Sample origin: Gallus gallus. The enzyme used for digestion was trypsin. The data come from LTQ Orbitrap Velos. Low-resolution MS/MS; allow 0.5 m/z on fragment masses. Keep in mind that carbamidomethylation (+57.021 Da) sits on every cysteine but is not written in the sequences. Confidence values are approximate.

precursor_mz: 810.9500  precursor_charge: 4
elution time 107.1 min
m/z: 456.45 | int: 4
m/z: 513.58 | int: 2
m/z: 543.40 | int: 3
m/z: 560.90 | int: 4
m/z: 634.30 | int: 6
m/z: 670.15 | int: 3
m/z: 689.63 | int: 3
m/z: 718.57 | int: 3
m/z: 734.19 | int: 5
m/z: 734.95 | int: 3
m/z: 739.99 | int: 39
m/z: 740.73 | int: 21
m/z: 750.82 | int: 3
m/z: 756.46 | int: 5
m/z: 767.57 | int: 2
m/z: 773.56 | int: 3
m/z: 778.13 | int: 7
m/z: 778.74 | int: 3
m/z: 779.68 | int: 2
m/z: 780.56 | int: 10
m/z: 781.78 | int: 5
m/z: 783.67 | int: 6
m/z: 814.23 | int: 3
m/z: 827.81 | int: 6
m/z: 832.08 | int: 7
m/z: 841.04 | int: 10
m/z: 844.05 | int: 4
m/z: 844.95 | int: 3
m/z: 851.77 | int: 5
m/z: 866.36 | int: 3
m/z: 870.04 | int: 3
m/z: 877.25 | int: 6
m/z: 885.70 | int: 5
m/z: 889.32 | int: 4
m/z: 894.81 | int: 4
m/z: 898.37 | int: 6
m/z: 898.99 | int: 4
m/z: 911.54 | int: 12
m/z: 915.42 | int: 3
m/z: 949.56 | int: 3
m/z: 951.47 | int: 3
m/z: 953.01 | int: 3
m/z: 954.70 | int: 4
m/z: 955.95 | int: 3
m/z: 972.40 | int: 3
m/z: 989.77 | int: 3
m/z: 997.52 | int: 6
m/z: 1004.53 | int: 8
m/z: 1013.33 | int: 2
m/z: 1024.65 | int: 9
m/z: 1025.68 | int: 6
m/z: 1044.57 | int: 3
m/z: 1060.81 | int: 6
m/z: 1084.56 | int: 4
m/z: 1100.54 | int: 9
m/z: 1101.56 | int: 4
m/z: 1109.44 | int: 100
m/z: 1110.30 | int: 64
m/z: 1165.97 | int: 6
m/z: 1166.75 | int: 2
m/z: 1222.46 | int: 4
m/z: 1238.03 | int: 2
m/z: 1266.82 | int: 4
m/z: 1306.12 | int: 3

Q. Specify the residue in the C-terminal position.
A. Arginine [R].

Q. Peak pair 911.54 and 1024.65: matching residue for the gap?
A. The observed gap, 113.11, agrees with the residue mass of leucine or isoleucine (L/I), 113.08.

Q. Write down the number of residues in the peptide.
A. It contains 29 residues.

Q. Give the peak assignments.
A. 739.99 y19^3; 780.56 b8-H2O; 911.54 b9; 949.56 y8-H2O; 954.70 y16^2; 1004.53 y17^2; 1024.65 b10; 1025.68 b10 isotope; 1060.81 y18^2; 1100.54 y19-H2O^2 or y19-NH3^2; 1109.44 y19^2; 1266.82 y10

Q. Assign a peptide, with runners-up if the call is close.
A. {"NHFGGVVSLIPIVLDGVKEWLSHTEKLPR": "99%"}

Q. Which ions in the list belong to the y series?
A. y10, y16, y17, y18 and y19.